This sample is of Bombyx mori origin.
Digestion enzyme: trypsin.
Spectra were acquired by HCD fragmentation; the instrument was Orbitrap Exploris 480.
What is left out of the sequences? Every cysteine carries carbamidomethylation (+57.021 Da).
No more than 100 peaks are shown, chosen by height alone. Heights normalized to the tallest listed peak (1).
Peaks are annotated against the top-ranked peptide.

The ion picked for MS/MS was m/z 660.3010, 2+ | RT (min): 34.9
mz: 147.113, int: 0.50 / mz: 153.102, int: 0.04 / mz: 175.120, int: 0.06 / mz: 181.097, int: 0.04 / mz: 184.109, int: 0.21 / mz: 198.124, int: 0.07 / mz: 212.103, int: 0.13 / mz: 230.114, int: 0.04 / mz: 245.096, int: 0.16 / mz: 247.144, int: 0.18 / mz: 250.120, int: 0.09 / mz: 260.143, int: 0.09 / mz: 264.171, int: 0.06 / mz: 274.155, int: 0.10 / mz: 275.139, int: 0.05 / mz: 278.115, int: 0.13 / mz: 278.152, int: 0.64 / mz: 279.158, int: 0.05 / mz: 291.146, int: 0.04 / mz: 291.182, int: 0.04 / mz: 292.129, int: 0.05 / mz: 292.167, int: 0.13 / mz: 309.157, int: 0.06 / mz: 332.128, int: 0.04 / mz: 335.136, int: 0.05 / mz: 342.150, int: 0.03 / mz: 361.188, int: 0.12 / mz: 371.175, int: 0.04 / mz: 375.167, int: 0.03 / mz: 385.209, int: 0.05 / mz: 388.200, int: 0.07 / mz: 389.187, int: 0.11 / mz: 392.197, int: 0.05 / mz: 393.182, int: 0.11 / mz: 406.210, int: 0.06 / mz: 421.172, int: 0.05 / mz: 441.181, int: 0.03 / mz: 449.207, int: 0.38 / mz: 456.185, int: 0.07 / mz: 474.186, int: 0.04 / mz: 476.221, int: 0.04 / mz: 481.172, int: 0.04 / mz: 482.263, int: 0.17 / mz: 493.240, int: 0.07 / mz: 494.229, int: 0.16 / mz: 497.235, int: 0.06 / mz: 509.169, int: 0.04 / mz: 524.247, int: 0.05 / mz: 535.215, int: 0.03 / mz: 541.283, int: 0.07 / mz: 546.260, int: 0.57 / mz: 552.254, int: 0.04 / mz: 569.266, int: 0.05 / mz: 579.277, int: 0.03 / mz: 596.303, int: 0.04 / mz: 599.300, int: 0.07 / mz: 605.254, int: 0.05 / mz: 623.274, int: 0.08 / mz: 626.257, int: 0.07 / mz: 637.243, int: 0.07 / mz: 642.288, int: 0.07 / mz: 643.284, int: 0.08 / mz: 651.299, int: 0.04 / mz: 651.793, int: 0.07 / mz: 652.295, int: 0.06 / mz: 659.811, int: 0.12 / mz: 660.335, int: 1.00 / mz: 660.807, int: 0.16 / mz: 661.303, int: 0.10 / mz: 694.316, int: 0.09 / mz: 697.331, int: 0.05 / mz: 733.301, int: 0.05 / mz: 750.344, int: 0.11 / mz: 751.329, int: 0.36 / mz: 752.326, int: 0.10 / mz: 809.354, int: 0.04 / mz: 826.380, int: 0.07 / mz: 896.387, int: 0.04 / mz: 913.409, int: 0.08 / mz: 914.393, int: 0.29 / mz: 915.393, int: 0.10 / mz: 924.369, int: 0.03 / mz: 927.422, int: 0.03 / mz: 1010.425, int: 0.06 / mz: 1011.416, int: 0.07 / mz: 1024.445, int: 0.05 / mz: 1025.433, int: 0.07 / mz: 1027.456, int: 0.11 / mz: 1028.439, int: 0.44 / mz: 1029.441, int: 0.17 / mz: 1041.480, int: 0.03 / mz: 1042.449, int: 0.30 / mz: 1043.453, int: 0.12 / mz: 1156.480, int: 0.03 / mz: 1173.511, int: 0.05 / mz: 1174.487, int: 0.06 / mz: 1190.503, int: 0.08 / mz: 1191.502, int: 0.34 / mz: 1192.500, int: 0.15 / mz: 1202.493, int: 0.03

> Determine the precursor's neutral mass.
M = (m/z − 1.00728) × 2 = 1318.587 Da.

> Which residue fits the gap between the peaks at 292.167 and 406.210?
Taking the difference yields 114.043, in agreement with asparagine (N), residue mass 114.043.

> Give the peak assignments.
147.113 = y1 +K; 278.152 = y2 +M; 393.182 = y3 +N[Deamidated]; 494.229 = y4 +T; 623.274 = y5 +E; 694.316 = y6 +A; 751.329 = y7 +G; 914.393 = y8 +Y; 1028.439 = y9 +N; 1191.502 = y10 +Y; 292.167 = b2 +KY; 406.210 = b3 +N; 697.331 = b6 +YGA; 826.380 = b7 +E; 927.422 = b8 +T; 1042.449 = b9 +N[Deamidated]; 260.143 = y2-H2O; 476.221 = y4-H2O; 896.387 = y8-H2O; 1010.425 = y9-H2O; 1011.416 = y9-NH3; 1174.487 = y10-NH3; 274.155 = b2-H2O; 275.139 = b2-NH3; 388.200 = b3-H2O; 389.187 = b3-NH3; 809.354 = b7-NH3; 1024.445 = b9-H2O; 1025.433 = b9-NH3; 264.171 = a2; 651.299 = prec-H2O++; 651.793 = prec-NH3++; 250.120 = YN-CO internal; 278.115 = YN internal; 292.129 = YGA internal; 335.136 = NYG internal; 421.172 = YGAE internal; 441.181 = YNY internal; 279.158 = y2 13C; 652.295 = prec-NH3++ 13C; 752.326 = y7 13C; 915.393 = y8 13C; 1029.441 = y9 13C; 1043.453 = b9 13C; 1192.500 = y10 13C

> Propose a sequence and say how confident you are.
1) KYNYGAETN[Deamidated]MK	confident

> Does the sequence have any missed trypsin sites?
Cleavage was missed after K1, for a total of 1.

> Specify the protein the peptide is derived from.
Egg-specific protein (693022, Q17219), residues 465 to 475.

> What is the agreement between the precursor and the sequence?
+0.8 ppm, based on a calculated m/z of 660.3005.

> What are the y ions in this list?
y1, y2, y3, y4, y5, y6, y7, y8, y9 and y10.